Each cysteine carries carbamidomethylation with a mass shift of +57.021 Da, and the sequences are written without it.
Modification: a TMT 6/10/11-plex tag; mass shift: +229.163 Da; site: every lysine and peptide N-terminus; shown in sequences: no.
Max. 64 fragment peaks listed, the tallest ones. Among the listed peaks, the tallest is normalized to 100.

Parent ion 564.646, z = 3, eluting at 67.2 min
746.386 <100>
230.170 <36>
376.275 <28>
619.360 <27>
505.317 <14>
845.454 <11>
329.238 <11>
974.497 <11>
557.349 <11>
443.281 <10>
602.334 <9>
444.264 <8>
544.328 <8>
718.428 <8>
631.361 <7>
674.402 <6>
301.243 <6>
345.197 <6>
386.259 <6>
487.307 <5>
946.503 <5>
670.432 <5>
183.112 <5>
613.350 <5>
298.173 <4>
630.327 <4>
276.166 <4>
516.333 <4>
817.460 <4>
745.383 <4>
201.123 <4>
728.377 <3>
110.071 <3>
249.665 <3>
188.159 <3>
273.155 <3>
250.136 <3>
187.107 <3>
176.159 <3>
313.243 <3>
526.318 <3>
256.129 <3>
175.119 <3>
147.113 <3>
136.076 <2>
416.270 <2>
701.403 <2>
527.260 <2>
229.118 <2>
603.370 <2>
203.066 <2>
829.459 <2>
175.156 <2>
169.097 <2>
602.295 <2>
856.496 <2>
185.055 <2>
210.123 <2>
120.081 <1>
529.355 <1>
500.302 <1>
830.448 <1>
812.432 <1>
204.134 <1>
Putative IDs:
* VGGTSDVEVNEK 99%
Formula: C66[13C]8H124N16[15N]2O26
Calculated monoisotopic mass: 1690.9143 Da
Bonds covered: 11 of 11
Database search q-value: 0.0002
Protein's organism: Homo sapiens
Residues whose order the peaks leave open: none
Ions assigned: int. SD-H2O (185.055); int. VE-CO (201.123); int. SD (203.066); int. VE (229.118); intact tag (230.170); a1+ (301.243); b1+ (329.238); y1+ (376.275); b2+ (386.259); b3+ (443.281); y2-H2O+ (487.307); y2+ (505.317); a4+ (516.333); b4-H2O+ (526.318); b4+ (544.328); y3-NH3+ (602.334); b5-H2O+ (613.350); y3+ (619.360); b5+ (631.361); y4-NH3+ (701.403); y4+ (718.428); b6-H2O+ (728.377); b6+ (746.386); a7+ (817.460); y5-H2O+ (829.459); y5-NH3+ (830.448); b7+ (845.454); a8+ (946.503); b8+ (974.497)

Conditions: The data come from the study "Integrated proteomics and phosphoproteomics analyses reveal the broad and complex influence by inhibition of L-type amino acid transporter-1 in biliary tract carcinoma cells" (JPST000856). Species of origin: Homo sapiens. The sample: strain: KKU-100; material: biliary tract cancer cells; extract: whole proteome. The protease here was trypsin. Instrument for these spectra: Q Exactive.